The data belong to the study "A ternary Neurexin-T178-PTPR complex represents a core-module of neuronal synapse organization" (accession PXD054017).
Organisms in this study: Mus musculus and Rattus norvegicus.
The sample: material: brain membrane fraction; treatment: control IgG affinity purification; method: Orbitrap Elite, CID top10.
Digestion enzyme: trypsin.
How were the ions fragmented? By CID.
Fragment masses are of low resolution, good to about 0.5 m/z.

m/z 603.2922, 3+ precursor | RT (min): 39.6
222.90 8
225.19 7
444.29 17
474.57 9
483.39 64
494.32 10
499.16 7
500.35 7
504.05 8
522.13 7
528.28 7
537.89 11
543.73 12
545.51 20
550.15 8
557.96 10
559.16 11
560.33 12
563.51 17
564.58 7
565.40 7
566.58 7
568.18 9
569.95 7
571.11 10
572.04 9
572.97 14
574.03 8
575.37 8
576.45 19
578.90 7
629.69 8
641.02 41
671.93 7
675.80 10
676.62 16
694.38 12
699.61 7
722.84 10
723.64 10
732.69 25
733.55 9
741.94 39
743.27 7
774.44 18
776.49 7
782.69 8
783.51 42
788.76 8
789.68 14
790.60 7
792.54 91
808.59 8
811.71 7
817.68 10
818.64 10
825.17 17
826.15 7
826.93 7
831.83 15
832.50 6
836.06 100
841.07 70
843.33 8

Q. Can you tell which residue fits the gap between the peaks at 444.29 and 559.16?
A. Here the gap is 114.87, a match for aspartate (D) with its residue mass of 115.03.

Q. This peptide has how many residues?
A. 16 residues.

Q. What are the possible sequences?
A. HSTSDLSDATFSDIRR
How sure: almost certain, 99%
Also possible: none close

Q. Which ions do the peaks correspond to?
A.
m/z 836.06: y15 2+
m/z 792.54: y14 2+
m/z 483.39: y8 2+
m/z 641.02: y11 2+ or b6
m/z 741.94: y13 2+
m/z 444.29: y3
m/z 559.16: y4
m/z 817.68: b15 2+
m/z 843.33: b8

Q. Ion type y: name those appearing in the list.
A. y3, y4, y8, y13, y14 and y15.

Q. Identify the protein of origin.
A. Rho GTPase-activating protein 23 (Arhgap23, Q69ZH9, Mus musculus), residues 672 to 687; number of other genes with the same peptide: 2.

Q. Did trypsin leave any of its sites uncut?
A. 1, on the C-terminal side of R15.